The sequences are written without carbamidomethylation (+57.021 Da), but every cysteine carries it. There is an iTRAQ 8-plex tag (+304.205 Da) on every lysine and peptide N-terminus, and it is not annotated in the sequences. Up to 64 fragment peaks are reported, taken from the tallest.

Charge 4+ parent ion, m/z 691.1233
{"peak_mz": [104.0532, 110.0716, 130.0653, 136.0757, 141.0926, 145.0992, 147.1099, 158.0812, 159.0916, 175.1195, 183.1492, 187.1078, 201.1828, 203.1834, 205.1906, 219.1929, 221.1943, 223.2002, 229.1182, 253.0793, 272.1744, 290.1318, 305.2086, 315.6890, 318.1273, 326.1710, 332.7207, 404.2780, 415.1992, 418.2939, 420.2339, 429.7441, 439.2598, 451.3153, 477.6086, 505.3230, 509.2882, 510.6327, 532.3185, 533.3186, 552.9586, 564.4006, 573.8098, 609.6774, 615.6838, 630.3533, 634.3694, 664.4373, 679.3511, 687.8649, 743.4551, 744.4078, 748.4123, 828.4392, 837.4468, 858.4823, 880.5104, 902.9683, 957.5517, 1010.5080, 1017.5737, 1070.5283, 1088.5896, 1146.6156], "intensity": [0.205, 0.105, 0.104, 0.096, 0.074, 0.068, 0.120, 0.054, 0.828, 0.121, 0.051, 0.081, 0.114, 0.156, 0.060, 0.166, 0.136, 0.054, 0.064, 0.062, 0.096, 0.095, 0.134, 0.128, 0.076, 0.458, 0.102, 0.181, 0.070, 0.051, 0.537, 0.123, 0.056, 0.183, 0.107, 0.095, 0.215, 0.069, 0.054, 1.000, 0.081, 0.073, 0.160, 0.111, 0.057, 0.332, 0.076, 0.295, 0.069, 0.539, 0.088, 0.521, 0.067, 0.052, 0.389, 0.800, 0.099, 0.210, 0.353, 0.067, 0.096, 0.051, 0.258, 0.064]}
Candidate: DLPLDVMWLDIEHTDGKR
Posterior probability: 99%
PTMs: only the fixed ones
Intensity explained: 74%
Cleavages seen: 14 of 17
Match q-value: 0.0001
Cleavage: one end was not made by the enzyme
Residues whose order the peaks leave open: P3-L4, T14-D15, G16-K17
Identified fragments:
533.3186 → b2
159.0916 → immonium W
858.4823 → b5
687.8649 → y9++
420.2339 → b1
744.4078 → y10++
326.1710 → int. PLD
837.4468 → y11++
957.5517 → b6
630.3533 → y8++
664.4373 → y3
1088.5896 → b7
509.2882 → y6++
902.9683 → y12++
104.0532 → immonium M
573.8098 → y7++
305.2086 → tag ion
175.1195 → y1
110.0716 → immonium H
332.7207 → y3++
880.5104 → y5
1017.5737 → y6
505.3230 → a2
290.1318 → int. MW-CO
743.4551 → b4
318.1273 → int. MW
415.1992 → int. WLD
679.3511 → y9-NH3++
229.1182 → int. LD
1146.6156 → y7
828.4392 → y11-H2O++

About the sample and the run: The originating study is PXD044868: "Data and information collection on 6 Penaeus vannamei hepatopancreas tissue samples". Sample organism: Penaeus vannamei. Conditions of this sample: material: hepatopancreas; treatment: white spot syndrome virus infection; time: 12 h post infection. The proteins were cleaved with trypsin. Instrument of acquisition: Q Exactive HF.